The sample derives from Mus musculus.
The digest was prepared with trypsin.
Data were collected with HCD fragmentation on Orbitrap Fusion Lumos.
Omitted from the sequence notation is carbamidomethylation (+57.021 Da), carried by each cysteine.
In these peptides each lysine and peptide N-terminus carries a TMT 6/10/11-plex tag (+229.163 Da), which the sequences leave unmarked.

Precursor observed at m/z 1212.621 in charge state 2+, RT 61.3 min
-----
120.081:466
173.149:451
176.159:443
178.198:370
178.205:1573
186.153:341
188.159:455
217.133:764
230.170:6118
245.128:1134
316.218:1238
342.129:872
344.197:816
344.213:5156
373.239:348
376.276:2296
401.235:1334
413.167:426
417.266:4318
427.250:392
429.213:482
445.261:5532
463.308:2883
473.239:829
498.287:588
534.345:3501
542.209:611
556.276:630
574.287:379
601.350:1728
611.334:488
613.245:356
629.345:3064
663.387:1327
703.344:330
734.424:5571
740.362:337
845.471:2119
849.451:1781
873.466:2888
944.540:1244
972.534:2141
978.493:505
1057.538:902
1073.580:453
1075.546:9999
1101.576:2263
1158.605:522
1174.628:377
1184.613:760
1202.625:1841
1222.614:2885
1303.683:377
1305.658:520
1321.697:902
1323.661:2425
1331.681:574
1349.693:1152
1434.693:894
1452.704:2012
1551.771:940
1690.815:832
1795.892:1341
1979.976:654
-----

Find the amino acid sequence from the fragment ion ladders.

The 2+ precursor ion, m/z 1212.621, has neutral mass 2423.227 Da.

Take water plus a proton (19.018) as the start and read the y series from the C-terminus:
y1 376.276: +357.258 = K(+229.16)
y2 463.308: +87.032 = S
y3 534.345: +71.037 = A
y4 663.387: +129.042 = E
y5 734.424: +71.037 = A
y6 849.451: +115.027 = D
y7 978.493: +129.042 = E
y8 1075.546: +97.053 = P
y9 1222.614: +147.068 = F
y10 1323.661: +101.047 = T
y11 1452.704: +129.043 = E
y12 1551.771: +99.067 = V
y14 1795.892: +244.121 = a gap that fits F + P, or L/I + M (order open)
y16 1979.976: +184.084 = a gap that fits P + S (order open)
Intact peptide (MH+) less the final y ion: 444.26 = a gap that fits N + T, or Q + S, after taking off the terminal +229.16 (order open)

b series from the N-terminal end, starting value H+ (1.007):
b1 344.213: +343.206 = N with the terminal +229.16
b2 445.261: +101.048 = T
b4 629.345: +184.084 = a gap that fits P + S (order open)
b6 873.466: +244.121 = a gap that fits F + P, or L/I + M (order open)
b7 972.534: +99.068 = V
b8 1101.576: +129.042 = E
b9 1202.625: +101.049 = T
b10 1349.693: +147.068 = F
b ion 1690.815: +341.122 = an unread stretch

What the steps support is NT[184.084 Da][244.121 Da]VETFPEDAEASK; they leave the rest open.

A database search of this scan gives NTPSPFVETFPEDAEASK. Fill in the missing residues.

PS accounts for the 184.084 gap (calc. 184.085).
PF accounts for the 244.121 gap (calc. 244.121).
Peptide mass: 2423.226 Da (calculated).

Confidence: secure
Fragment annotation: imm F 120.081, int PF-28 217.133, whole tag 230.170, int PF 245.128, a1 316.218, int PED 342.129, int PFV 344.197, b1 344.213, y1 376.276, int PEDA 413.167, a2 417.266, b2-18 427.250, int PSPF 429.213, b2 445.261, y2 463.308, int PFVE 473.239, y3 534.345, int PEDAE 542.209, int PFVET 574.287, a4 601.350, b4-18 611.334, int PEDAEA 613.245, b4 629.345, y4 663.387, y5 734.424, a6 845.471, y6 849.451, b6 873.466, a7 944.540, b7 972.534, y7 978.493, y8-18 1057.538, a8 1073.580, y8 1075.546, b8 1101.576, a9 1174.628, b9-18 1184.613, b9 1202.625, y9 1222.614, y10-18 1305.658, a10 1321.697, y10 1323.661, b10-18 1331.681, b10 1349.693, y11-18 1434.693, y11 1452.704, y12 1551.771, b13 1690.815, y14 1795.892, y16 1979.976